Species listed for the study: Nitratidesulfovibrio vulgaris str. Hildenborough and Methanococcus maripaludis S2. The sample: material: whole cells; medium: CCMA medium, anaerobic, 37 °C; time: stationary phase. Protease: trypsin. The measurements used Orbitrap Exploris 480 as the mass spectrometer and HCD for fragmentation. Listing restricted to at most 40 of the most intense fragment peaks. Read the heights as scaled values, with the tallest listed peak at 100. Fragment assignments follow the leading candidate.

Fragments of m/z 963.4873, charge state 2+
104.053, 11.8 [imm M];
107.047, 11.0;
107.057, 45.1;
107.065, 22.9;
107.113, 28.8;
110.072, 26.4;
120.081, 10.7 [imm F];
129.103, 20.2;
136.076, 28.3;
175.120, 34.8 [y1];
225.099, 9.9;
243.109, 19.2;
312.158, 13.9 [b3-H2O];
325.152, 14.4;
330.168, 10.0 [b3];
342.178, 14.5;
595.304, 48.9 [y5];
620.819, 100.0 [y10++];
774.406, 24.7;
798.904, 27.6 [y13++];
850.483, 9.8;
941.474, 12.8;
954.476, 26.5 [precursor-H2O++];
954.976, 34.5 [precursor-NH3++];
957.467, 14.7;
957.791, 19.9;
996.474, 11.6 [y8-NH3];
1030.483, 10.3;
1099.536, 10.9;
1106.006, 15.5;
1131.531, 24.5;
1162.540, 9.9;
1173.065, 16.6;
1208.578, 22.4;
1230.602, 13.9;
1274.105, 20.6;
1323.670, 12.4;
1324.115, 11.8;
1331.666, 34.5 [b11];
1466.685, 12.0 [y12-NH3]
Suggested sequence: VTEIQDNLFRDAFAMR (90%)
Mods: none; Molecular formula: C84H132N24O26S; Monoisotopic mass: 1924.9465 Da; Precursor error: +7.0 ppm; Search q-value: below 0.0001; Protein match: Methyl-accepting chemotaxis protein (DVU_1857, Q72AY3); Location: 238-253; Organism: Nitratidesulfovibrio vulgaris; Measured neutral mass: 1924.960 Da